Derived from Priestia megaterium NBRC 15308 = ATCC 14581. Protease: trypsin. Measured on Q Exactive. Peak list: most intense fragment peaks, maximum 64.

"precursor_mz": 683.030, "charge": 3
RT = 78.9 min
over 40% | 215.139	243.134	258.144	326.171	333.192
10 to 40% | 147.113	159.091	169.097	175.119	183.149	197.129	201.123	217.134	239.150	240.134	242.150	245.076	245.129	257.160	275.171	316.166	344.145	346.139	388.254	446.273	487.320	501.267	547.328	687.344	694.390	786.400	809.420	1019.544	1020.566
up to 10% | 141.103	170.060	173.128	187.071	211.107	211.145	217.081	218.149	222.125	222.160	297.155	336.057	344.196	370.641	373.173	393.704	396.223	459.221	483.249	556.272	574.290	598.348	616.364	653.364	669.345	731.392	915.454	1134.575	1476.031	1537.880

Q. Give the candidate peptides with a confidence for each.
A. IEVGEKKEDPLDFTLWK (confidence 99%)

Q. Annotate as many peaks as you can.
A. 243.134: b2 | 215.139: a2 | 333.192: y2 | 258.144: internal EK | 326.171: internal DPL | 159.091: imm(W) | 147.113: y1 | 809.420: y6 | 1019.544: y8 | 240.134: internal EK-H2O | 694.390: y5 | 183.149: internal PL-CO | 316.166: y2-NH3 | 501.267: y8-H2O++ | 245.076: internal ED | 547.328: y4 | 446.273: y3 | 373.173: internal KED | 211.145: internal PL | 187.071: internal GE | 574.290: internal PLDFT | 1134.575: y9 | 217.081: internal ED-CO